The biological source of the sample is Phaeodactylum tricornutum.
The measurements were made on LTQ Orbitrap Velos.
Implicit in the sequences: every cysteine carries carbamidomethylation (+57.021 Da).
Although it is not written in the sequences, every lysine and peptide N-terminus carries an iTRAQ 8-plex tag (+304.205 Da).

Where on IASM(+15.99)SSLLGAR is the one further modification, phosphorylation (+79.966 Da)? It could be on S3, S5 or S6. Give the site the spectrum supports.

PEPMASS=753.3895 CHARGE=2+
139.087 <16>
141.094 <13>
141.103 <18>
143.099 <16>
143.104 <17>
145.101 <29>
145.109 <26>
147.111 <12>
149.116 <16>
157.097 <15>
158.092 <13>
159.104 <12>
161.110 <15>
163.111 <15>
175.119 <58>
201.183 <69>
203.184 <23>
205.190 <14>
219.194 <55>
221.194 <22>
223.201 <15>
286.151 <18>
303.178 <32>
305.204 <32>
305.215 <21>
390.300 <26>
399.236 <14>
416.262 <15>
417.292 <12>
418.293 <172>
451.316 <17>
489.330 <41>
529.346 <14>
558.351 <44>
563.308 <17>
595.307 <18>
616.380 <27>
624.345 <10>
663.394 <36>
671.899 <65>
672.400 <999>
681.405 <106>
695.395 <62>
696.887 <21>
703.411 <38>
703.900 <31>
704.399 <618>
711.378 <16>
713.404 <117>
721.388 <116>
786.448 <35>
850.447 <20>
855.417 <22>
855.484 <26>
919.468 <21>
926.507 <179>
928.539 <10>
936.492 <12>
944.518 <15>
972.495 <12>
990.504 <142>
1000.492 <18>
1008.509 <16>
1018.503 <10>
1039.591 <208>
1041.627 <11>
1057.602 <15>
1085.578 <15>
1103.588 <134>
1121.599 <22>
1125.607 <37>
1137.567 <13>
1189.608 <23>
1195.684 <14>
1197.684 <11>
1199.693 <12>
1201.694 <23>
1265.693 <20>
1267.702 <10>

Answer: S3 (IAS(+79.97)M(+15.99)SSLLGAR). What is seen for y7+ at 703.411 and y8+ at 850.447 fits S3 and does not fit S5. Fits S3, not S6: y6+ at 616.380, y7+ at 703.411 and y8+ at 850.447.

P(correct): 0.99
Matched peaks: 175.119 y1+ +R, 303.178 y3+ +GA, 416.262 y4+ +L, 529.346 y5+ +L, 616.380 y6+ +S, 703.411 y7+ +S, 850.447 y8+ +M(+15.99), 418.293 b1+ +I, 489.330 b2+ +A, 158.092 y1-NH3+, 286.151 y3-NH3+, 399.236 y4-NH3+, 786.448 y8-CH4SO+, 919.468 y9-H3PO4+, 990.504 y10-H3PO4+, 558.351 b3-H3PO4+, 390.300 a1+, 704.399 parent-H3PO4++, 721.388 parent-CH4SO++, 305.215 whole tag